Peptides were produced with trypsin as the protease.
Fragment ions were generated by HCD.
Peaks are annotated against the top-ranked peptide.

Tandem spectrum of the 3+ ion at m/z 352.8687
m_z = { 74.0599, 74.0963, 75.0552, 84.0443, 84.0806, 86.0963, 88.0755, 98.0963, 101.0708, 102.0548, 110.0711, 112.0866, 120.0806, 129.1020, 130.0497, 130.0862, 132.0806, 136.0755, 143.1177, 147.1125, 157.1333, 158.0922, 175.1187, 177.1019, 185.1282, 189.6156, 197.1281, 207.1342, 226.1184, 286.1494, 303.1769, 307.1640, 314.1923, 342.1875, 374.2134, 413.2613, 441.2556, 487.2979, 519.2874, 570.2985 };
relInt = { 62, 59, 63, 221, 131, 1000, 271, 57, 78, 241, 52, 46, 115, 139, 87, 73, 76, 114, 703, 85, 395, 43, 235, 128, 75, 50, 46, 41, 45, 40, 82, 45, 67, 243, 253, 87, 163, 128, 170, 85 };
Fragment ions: {"y1": 175.12, "y2": 303.18, "y3": 374.21, "y4": 487.30, "b2": 342.19, "b3": 441.26, "b4": 570.30, "y1-NH3": 158.09, "y2-NH3": 286.15, "a2": 314.19, "a3": 413.26, "immonium E-H2O": 84.04, "immonium L/I": 86.10, "immonium Q": 101.07, "immonium E": 102.05, "immonium R-NH3": 112.09}
Candidates, best first: {"(cam)-RQVEIAQR": "65%", "none of these": "35%"}
Neutral mass: 1055.584 Da